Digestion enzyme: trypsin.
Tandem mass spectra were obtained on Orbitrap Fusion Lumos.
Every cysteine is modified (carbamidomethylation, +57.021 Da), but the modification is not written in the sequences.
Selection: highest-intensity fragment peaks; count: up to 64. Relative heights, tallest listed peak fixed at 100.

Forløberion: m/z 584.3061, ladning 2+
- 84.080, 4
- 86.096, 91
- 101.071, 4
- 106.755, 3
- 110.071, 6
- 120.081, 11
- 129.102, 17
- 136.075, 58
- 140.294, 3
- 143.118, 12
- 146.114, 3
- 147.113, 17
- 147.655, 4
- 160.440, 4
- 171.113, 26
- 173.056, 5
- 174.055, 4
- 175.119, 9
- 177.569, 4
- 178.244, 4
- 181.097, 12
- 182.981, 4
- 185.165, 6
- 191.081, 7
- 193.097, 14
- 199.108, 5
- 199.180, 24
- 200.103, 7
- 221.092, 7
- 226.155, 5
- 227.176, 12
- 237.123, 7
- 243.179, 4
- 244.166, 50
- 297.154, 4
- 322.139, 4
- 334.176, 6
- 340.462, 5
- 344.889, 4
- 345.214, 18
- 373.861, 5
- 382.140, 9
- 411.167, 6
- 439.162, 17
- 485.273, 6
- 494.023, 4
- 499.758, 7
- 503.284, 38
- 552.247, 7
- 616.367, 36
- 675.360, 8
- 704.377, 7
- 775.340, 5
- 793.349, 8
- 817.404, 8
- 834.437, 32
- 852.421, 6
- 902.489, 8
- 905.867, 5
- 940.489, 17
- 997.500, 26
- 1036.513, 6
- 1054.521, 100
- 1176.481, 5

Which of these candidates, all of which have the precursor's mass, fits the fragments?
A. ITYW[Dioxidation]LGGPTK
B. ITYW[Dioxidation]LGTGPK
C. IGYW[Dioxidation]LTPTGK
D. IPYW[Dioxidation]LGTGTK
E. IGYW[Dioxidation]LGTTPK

Answer: E
Matching the b and y ions to the spectrum gives 3 for A, 3 for B, 9 for C, 2 for D and 11 for E.

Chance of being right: 90%
Peak annotations: Imm-K-NH3 84.08; Imm-L/I 86.10; y1-H2O 129.10; Imm-Y 136.08; a2 143.12; y1 147.11; b2 171.11; TP-H2O internal 181.10; GY-CO internal 193.10; TP internal 199.11; GY internal 221.09; y2-H2O 226.16; y2 244.17; b3 334.18; y3 345.21; YW[Dioxidation] internal 382.14; GYW[Dioxidation] internal 439.16; y5-H2O 485.27; y5 503.28; b4 552.25; y6 616.37; y7-NH3 817.40; y7 834.44; y8 997.50; y9-H2O 1036.51; y9 1054.52